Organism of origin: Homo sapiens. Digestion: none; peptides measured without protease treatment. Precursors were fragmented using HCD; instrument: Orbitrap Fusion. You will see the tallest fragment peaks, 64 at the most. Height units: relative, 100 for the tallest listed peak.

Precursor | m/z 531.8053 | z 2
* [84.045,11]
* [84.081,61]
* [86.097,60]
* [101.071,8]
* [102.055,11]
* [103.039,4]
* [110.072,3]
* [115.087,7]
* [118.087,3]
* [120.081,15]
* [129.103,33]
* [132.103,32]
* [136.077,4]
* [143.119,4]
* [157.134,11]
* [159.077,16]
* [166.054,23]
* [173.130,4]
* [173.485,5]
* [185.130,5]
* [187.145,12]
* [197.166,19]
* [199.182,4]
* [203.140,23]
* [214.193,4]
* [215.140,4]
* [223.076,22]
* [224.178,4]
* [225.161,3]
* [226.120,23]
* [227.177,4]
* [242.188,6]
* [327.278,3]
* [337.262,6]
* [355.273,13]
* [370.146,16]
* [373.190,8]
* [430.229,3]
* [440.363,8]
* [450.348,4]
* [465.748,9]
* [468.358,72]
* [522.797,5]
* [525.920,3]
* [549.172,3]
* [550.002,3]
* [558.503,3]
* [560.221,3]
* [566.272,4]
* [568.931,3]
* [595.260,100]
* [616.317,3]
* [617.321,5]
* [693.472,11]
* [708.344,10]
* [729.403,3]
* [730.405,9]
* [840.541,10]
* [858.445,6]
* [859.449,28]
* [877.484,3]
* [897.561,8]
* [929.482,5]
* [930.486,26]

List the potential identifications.
#1 KLLLPQFGM[Oxidation]	99%

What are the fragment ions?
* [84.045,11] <immonium Q-NH3>
* [84.081,61] <immonium K-NH3>
* [86.097,60] <immonium L/I>
* [101.071,8] <immonium Q>
* [102.055,11] <y1-CH4SO>
* [103.039,4] <n/a>
* [110.072,3] <n/a>
* [115.087,7] <n/a>
* [118.087,3] <n/a>
* [120.081,15] <immonium F>
* [129.103,33] <n/a>
* [132.103,32] <n/a>
* [136.077,4] <n/a>
* [143.119,4] <n/a>
* [157.134,11] <n/a>
* [159.077,16] <y2-CH4SO>
* [166.054,23] <y1>
* [173.130,4] <n/a>
* [173.485,5] <n/a>
* [185.130,5] <n/a>
* [187.145,12] <n/a>
* [197.166,19] <n/a>
* [199.182,4] <LL-CO internal>
* [203.140,23] <n/a>
* [214.193,4] <a2>
* [215.140,4] <n/a>
* [223.076,22] <y2>
* [224.178,4] <b2-H2O>
* [225.161,3] <b2-NH3>
* [226.120,23] <PQ internal>
* [227.177,4] <LL internal>
* [242.188,6] <b2>
* [327.278,3] <a3>
* [337.262,6] <b3-H2O>
* [355.273,13] <b3>
* [370.146,16] <y3>
* [373.190,8] <PQF internal>
* [430.229,3] <n/a>
* [440.363,8] <a4>
* [450.348,4] <b4-H2O>
* [465.748,9] <n/a>
* [468.358,72] <b4>
* [522.797,5] <n/a>
* [525.920,3] <n/a>
* [549.172,3] <n/a>
* [550.002,3] <n/a>
* [558.503,3] <n/a>
* [560.221,3] <n/a>
* [566.272,4] <n/a>
* [568.931,3] <n/a>
* [595.260,100] <y5>
* [616.317,3] <n/a>
* [617.321,5] <n/a>
* [693.472,11] <b6>
* [708.344,10] <y6>
* [729.403,3] <n/a>
* [730.405,9] <n/a>
* [840.541,10] <b7>
* [858.445,6] <n/a>
* [859.449,28] <n/a>
* [877.484,3] <n/a>
* [897.561,8] <b8>
* [929.482,5] <n/a>
* [930.486,26] <n/a>
Probably co-isolated: KLMDQLEAL (2+), giving y1 132.103 | y2 203.140 | b5 616.317 | b6 729.403 | b7 858.445 | b8 929.482